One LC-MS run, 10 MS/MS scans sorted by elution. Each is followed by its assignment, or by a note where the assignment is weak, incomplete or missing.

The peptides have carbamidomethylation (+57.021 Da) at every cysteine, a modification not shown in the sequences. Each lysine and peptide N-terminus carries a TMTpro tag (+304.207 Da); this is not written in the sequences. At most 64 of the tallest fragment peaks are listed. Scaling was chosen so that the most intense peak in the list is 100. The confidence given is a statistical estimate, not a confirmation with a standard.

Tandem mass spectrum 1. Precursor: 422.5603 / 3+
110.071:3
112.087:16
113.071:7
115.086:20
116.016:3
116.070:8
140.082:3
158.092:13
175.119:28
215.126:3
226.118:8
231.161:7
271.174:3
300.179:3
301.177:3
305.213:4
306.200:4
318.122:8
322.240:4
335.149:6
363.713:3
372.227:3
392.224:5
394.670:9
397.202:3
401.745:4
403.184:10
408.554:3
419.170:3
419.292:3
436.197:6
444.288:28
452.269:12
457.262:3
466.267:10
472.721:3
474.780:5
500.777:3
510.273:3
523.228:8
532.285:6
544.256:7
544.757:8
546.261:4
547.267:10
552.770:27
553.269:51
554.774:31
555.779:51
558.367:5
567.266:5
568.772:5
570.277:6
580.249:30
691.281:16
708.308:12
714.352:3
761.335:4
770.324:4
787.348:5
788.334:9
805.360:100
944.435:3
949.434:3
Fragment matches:
175.119,y1
335.149,y2
436.197,y3
523.228,y4
580.249,y5
708.308,y6
805.360,y7
403.184,y7(2+)
231.161,b1(2+)
558.367,b2
372.227,b4(2+)
466.267,b6(2+)
158.092,y1-NH3
318.122,y2-NH3
419.170,y3-NH3
691.281,y6-NH3
787.348,y7-H2O
788.334,y7-NH3
394.670,y7-NH3(2+)
271.174,b2-NH3(2+)
363.713,b4-NH3(2+)
457.262,b6-H2O(2+)
226.118,PQ internal
112.087,Imm-R-NH3
305.213,cleaved tag
Candidate peptides:
#1 RPQGSTCR (0.99)

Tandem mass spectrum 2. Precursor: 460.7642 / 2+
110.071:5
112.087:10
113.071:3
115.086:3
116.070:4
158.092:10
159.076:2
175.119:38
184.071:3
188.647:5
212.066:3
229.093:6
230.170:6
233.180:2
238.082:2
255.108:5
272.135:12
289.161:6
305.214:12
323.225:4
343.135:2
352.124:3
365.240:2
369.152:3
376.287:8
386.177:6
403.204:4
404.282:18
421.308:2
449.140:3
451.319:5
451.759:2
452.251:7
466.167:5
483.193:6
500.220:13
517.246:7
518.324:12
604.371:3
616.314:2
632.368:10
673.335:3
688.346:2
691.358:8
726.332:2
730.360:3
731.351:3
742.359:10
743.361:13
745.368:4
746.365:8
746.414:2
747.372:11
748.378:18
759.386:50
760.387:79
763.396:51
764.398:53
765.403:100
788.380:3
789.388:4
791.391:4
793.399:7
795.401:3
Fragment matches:
175.119,y1
289.161,y3
403.204,y5
517.246,y6
404.282,b1
518.324,b2
632.368,b4
746.414,b6
158.092,y1-NH3
272.135,y3-NH3
386.177,y5-NH3
500.220,y6-NH3
376.287,a1
604.371,a4
451.759,precursor-H2O(2+)
452.251,precursor-NH3(2+)
229.093,NGG internal
112.087,Imm-R-NH3
305.214,cleaved tag
Candidate peptides:
#1 VNGGGGR (0.75)

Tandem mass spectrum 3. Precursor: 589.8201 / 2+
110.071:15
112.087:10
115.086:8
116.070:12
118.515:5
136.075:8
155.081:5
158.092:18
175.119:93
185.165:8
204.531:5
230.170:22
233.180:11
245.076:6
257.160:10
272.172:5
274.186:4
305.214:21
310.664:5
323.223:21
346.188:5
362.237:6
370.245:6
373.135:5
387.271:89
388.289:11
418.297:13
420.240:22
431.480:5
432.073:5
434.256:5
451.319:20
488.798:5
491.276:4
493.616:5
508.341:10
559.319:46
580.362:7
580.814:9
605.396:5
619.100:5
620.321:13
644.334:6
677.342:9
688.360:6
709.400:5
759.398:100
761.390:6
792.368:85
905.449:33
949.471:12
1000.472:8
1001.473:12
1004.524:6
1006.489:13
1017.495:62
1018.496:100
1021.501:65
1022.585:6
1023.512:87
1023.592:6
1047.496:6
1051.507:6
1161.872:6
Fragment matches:
175.119,y1
274.186,y2
387.271,y3
559.319,y5
688.360,y6
759.398,y7
420.240,b1
491.276,b2
620.321,b3
677.342,b4
792.368,b5
905.449,b6
1004.524,b7
158.092,y1-NH3
257.160,y2-NH3
370.245,y3-NH3
580.814,precursor-H2O(2+)
373.135,AEGD internal
112.087,Imm-R-NH3
305.214,cleaved tag
Candidate peptides:
#1 DAEGDLVR (0.99)

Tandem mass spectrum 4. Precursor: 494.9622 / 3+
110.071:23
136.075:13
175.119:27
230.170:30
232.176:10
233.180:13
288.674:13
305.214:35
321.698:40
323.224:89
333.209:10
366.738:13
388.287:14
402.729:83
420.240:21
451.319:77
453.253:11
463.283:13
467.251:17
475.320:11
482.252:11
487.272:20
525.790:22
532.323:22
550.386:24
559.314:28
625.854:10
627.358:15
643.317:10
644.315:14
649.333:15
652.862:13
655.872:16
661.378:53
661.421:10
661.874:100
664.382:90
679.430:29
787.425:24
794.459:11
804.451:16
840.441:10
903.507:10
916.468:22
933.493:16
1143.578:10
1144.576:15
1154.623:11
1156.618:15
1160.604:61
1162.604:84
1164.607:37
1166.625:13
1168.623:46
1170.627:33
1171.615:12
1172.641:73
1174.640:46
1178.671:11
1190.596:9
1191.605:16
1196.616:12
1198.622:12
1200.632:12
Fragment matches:
451.319,y1
550.386,y2
679.430,y3
794.459,y4
532.323,y6(2+)
420.240,b1
288.674,b2(2+)
804.451,b4
402.729,b4(2+)
933.493,b5
467.251,b5(2+)
661.421,y3-H2O
559.314,b2-NH3
787.425,b4-NH3
916.468,b5-NH3
305.214,cleaved tag
Candidate peptides:
#1 DRLDEVK (0.99)

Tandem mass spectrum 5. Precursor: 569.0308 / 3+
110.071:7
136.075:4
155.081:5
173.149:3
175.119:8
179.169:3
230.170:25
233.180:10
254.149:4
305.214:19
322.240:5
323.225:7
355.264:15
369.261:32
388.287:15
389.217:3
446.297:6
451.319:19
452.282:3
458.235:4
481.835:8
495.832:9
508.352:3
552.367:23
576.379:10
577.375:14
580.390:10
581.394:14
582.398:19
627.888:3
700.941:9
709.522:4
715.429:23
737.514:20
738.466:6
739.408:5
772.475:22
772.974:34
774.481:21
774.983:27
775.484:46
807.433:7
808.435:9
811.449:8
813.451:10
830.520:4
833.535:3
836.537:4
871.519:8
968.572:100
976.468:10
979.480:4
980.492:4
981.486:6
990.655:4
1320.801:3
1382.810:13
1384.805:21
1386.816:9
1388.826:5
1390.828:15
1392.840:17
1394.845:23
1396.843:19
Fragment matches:
451.319,y1
552.367,y2
715.429,y3
871.519,y5
968.572,y6
737.514,b1
369.261,b1(2+)
446.297,b3(2+)
990.655,b4
495.832,b4(2+)
627.888,b6(2+)
709.522,a1
254.149,PGV internal
136.075,Imm-Y
305.214,cleaved tag
Candidate peptides:
#1 KPGVYTK (0.99)

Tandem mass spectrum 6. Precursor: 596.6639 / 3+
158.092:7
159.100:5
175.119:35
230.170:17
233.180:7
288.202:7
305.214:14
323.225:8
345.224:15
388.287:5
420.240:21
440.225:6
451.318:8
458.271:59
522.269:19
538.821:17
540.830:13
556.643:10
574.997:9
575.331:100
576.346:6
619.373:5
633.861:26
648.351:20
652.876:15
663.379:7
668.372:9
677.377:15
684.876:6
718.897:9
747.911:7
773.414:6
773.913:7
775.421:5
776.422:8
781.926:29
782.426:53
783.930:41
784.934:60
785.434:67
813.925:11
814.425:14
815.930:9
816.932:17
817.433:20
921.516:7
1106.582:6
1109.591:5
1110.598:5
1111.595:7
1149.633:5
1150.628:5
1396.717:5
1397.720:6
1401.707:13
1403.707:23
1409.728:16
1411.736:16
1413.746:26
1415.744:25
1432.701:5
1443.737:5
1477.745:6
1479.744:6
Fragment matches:
175.119,y1
288.202,y2
522.269,y4
684.876,y9(2+)
420.240,b1
648.351,b3
540.830,b4(2+)
576.346,b5(2+)
633.861,b6(2+)
677.377,b7(2+)
158.092,y1-NH3
458.271,y4-CH4SO
652.876,y9-CH4SO(2+)
668.372,b7-H2O(2+)
575.331,precursor-CH4SO(3+)
305.214,cleaved tag
Candidate peptides:
#1 DLDKADSM[Oxidation]IR (0.99)

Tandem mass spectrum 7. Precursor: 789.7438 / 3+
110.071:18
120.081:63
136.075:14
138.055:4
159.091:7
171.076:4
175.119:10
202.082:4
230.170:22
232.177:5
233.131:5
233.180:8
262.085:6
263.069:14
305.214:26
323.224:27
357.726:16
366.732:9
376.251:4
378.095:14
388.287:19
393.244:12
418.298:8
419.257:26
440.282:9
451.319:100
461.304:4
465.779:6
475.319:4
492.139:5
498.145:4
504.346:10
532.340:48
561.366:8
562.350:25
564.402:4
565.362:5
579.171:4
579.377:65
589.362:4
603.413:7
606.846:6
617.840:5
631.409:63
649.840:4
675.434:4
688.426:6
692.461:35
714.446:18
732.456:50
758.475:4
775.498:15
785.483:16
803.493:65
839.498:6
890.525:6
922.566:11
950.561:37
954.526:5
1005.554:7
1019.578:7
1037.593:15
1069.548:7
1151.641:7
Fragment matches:
451.319,y1
579.377,y2
692.461,y3
839.498,y4
954.526,y5
1069.548,y6
419.257,b1
532.340,b2
631.409,b3
732.456,b4
803.493,b5
950.561,b6
1037.593,b7
1151.641,b8
561.366,y2-H2O
562.350,y2-NH3
675.434,y3-NH3
890.525,y5-CH4SO
1005.554,y6-CH4SO
714.446,b4-H2O
785.483,b5-H2O
1019.578,b7-H2O
504.346,a2
603.413,a3
775.498,a5
922.566,a6
202.082,SN internal
262.085,NM[Oxidation] internal
263.069,M[Oxidation]D internal
378.095,M[Oxidation]DD internal
492.139,NM[Oxidation]DD internal
120.081,Imm-F
305.214,cleaved tag
Candidate peptides:
#1 NLVTAFSNM[Oxidation]DDM[Oxidation]LQK (0.99)

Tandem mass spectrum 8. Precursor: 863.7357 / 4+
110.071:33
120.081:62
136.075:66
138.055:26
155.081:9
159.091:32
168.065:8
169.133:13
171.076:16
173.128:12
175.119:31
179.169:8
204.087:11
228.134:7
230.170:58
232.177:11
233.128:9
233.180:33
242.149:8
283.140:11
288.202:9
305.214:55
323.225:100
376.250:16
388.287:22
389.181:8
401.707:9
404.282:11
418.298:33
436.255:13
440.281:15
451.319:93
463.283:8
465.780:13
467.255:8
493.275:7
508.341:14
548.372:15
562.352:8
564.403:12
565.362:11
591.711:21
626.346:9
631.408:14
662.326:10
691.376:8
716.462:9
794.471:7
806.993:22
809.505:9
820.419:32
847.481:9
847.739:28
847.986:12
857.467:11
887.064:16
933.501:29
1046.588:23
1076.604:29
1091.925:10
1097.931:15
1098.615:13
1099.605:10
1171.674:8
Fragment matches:
451.319,y1
887.064,y7(2+)
591.711,y7(3+)
436.255,b1
493.275,b2
691.376,b4
820.419,b5
933.501,b6
1046.588,b7
847.739,precursor-CH4SO(4+)
159.091,Imm-W
305.214,cleaved tag
847.986,precursor-CH4SO(4+) isotope
Candidate peptides:
#1 MGPTELLIEM[Oxidation]EDWKGDKVK (0.90)

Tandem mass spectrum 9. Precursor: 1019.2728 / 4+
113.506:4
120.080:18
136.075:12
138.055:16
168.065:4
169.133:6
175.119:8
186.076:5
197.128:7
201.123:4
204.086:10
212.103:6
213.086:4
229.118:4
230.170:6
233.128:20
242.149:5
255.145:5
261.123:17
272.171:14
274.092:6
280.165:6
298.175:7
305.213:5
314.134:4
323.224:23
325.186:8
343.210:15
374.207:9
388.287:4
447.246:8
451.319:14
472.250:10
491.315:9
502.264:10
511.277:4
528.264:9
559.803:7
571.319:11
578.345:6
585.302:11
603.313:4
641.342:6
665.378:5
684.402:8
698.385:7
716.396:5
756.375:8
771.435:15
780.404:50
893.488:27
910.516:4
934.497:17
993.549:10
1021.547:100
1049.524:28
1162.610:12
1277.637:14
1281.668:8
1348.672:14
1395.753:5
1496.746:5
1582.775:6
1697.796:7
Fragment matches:
175.119,y1
272.171,y2
343.210,y3
472.250,y4
571.319,y5
684.402,y6
771.435,y7
934.497,y8
1049.524,y9
1162.610,y10
1277.637,y11
1348.672,y12
1582.775,y14
1697.796,y15
491.315,b2
578.345,b3
665.378,b4
780.404,b5
893.488,b6
1021.547,b7
1281.668,b9
255.145,y2-NH3
993.549,a7
169.133,PV-CO internal
197.128,PV internal
201.123,VT internal
229.118,DL internal
233.128,PY-CO internal
242.149,LQ internal
261.123,PY internal
280.165,PVT-H2O internal
298.175,PVT internal
374.207,PYL internal
502.264,LQPY internal
528.264,PVTTE internal
603.313,PYLQT internal
716.396,PYLQTL internal
120.080,Imm-F
136.075,Imm-Y
305.213,cleaved tag
Candidate peptides:
#1 SVSSDLQPYLQTLPVTTEIDSFADIDYSLVEAPR (0.99)

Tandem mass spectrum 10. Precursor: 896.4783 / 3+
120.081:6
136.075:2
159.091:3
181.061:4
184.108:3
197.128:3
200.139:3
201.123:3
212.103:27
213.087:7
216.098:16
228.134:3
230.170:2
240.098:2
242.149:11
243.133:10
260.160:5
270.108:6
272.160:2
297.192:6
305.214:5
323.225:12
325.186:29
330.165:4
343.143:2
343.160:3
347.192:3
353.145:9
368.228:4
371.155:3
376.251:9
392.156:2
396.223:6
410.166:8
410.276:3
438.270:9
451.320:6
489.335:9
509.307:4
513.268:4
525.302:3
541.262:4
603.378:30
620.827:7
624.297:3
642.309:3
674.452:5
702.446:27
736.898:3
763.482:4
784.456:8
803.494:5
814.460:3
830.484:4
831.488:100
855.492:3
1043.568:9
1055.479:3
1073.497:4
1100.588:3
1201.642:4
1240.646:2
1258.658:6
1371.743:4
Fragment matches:
260.160,y2
347.192,y3
784.456,y7
855.492,y8
376.251,b1
489.335,b2
603.378,b3
702.446,b4
831.488,b5
1043.568,b7
1100.588,b8
1201.642,b9
1258.658,b10
1371.743,b11
242.149,y2-H2O
243.133,y2-NH3
330.165,y3-NH3
814.460,b5-NH3
1240.646,b10-H2O
674.452,a4
803.494,a5
184.108,PN-CO internal
200.139,LN-CO internal
201.123,SL internal
212.103,PN internal
213.087,PD internal
216.098,SQ internal
228.134,LN internal
270.108,PDG internal
272.160,TGL internal
325.186,PNI internal
343.160,NVE internal
371.155,PDGT internal
396.223,LAPN internal
438.270,PNII internal
525.302,PNIIS internal
541.262,PDGTGL internal
305.214,cleaved tag
Candidate peptides:
#1 ALNVEPDGTGLTCSLAPNIISQL (0.99)

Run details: Sample species: Homo sapiens. Proteolytic enzyme: trypsin. Fragment spectra were generated by HCD and measured on Orbitrap Exploris 480.